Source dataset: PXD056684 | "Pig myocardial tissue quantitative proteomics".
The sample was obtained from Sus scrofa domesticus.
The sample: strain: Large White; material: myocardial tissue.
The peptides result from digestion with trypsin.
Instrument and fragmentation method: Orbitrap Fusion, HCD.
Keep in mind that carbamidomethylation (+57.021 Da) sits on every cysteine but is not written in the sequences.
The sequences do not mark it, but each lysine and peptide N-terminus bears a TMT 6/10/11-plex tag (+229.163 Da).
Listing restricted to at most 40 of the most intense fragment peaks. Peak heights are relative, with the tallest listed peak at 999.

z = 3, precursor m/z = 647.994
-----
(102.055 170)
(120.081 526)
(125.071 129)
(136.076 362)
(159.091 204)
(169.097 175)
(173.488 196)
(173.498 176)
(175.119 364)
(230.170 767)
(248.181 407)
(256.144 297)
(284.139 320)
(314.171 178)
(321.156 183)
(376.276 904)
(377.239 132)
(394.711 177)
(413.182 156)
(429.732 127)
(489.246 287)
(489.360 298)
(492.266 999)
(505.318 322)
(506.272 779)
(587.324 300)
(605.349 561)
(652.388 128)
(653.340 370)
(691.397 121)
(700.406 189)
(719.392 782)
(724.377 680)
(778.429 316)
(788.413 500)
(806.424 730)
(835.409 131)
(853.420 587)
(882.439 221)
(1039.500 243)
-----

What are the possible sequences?
FDLNSPWEAFPAYR
Reliability: 99%

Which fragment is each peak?
y1 175.119, y4 506.272, y5 653.340, y6 724.377, y7 853.420, y8 1039.500, b1 377.239, b2 492.266, b3 605.349, b4 719.392, b5 806.424, y2-NH3 321.156, y4-NH3 489.246, y7-H2O 835.409, b5-H2O 788.413, a4 691.397, a5 778.429, internal PA 169.097, internal PW-CO 256.144, internal PW 284.139, internal PWE 413.182, immonium E 102.055, immonium F 120.081, immonium Y 136.076, immonium W 159.091, cleaved tag 230.170